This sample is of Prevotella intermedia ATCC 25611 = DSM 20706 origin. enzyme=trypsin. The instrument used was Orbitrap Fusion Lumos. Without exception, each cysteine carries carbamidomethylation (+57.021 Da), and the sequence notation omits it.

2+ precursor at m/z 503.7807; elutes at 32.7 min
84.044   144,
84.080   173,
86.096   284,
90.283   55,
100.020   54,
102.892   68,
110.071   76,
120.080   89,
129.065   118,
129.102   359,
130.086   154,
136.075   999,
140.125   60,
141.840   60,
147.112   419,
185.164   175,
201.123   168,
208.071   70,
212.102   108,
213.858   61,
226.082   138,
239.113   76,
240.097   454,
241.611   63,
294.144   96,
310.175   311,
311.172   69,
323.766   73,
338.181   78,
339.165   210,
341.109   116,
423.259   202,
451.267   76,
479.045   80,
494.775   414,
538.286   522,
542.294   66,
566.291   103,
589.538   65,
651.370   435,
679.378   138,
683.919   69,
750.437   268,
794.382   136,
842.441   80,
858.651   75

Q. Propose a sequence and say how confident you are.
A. QQVLDLYK, 99%

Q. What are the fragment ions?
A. 84.044 immonium Q-NH3, 84.080 immonium K-NH3, 86.096 immonium L/I, 129.102 y1-H2O, 130.086 y1-NH3, 136.075 immonium Y, 147.112 y1, 239.113 b2-H2O, 240.097 b2-NH3, 310.175 y2, 338.181 b3-H2O, 339.165 b3-NH3, 423.259 y3, 451.267 b4-H2O, 494.775 p-H2O 2+, 538.286 y4, 566.291 b5-H2O, 651.370 y5, 679.378 b6-H2O, 750.437 y6, 842.441 b7-H2O

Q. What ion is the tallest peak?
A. The signal at m/z 136.075 corresponds to immonium Y, namely the immonium ion of tyrosine.

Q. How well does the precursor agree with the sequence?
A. Theoretical m/z = 503.7820, thus error = -2.6 ppm.

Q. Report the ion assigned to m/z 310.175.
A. The peak at m/z 310.175 is y2: the last 2 residues (YK), charge 1+.

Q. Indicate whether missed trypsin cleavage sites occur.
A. Count: 0.